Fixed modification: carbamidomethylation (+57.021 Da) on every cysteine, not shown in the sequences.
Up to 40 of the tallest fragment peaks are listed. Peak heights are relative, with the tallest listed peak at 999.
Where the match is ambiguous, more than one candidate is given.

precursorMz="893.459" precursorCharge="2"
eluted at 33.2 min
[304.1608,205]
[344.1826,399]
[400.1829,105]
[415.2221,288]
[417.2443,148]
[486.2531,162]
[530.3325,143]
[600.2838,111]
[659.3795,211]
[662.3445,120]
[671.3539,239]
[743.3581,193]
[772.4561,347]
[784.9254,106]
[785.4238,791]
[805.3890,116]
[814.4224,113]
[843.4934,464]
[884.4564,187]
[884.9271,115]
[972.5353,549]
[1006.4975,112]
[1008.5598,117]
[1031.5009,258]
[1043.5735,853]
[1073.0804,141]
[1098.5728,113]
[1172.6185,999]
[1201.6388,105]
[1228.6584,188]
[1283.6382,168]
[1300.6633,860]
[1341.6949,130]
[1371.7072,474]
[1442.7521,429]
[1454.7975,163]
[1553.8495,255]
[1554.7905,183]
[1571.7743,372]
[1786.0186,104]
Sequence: TLEAAQEAEALELLER (probable)
Modified residues: none; Theoretical neutral mass: 1784.9156 Da; Explained intensity: 69%; Cleavages seen: 13 of 15; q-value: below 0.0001; Protein match: CheW-like domain-containing protein (MXAN_6030, Q1CZK8); Protein's organism: Myxococcus xanthus; Observed mass: 1784.903 Da
Fragment matches: 304.1608 [y2] | 344.1826 [b3] | 400.1829 [internal EAAQ] | 415.2221 [b4] | 417.2443 [y3] | 486.2531 [b5] | 530.3325 [y4] | 659.3795 [y5] | 743.3581 [b7] | 772.4561 [y6] | 843.4934 [y7] | 884.4564 [parent-H2O 2+] | 972.5353 [y8] | 1043.5735 [y9] | 1172.6185 [y10] | 1283.6382 [y11-NH3] | 1300.6633 [y11] | 1371.7072 [y12] | 1442.7521 [y13] | 1554.7905 [y14-NH3] | 1571.7743 [y14]

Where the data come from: Source organism: Myxococcus xanthus DK 1622. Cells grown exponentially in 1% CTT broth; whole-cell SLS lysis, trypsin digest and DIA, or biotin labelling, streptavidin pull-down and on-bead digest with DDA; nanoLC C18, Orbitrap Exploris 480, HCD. Recorded for this sample: strain: DK1622 background; material: cells. The digest was prepared with trypsin. MS2 spectra: HCD, acquired on Orbitrap Exploris 480.